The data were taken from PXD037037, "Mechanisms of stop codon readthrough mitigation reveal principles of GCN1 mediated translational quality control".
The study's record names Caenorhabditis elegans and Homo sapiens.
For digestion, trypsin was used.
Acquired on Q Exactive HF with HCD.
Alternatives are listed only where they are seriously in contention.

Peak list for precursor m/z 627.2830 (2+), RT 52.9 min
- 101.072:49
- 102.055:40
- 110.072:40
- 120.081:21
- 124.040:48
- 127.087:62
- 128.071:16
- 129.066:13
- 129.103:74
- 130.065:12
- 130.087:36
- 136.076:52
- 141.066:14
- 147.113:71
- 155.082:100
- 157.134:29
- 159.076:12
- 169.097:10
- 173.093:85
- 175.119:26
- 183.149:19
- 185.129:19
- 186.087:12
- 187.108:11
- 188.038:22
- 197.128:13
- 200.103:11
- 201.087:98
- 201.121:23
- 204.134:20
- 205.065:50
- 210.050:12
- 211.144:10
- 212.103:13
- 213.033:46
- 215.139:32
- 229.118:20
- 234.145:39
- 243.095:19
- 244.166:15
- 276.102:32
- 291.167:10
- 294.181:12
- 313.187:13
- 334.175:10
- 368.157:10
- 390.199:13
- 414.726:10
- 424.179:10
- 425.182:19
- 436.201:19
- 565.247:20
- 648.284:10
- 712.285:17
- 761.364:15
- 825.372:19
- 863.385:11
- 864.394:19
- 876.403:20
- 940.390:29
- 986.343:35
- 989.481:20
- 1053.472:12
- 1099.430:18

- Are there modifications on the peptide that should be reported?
  Reportable modification: yes; oxidation on M6.

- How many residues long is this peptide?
  A total of 11 residues.

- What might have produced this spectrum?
  AELDLM(ox)ESDSK
Match confidence: secure

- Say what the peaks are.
  imm. E = 102.055, y1-H2O+ = 129.103, y1-NH3+ = 130.087, y1+ = 147.113, a2+ = 173.093, b2+ = 201.087, y2+ = 234.145, y4+ = 436.201, y5+ = 565.247, y6-CH4SO+ = 648.284, y6+ = 712.285, y7-CH4SO+ = 761.364, y7+ = 825.372, y8+ = 940.390, y9-CH4SO+ = 989.481, y9+ = 1053.472

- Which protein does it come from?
  Probable prefoldin subunit 6 (pfd-6, P52554, Caenorhabditis elegans), residues 43 to 53.

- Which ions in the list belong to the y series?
  y1, y2, y4, y5, y6, y7, y8 and y9.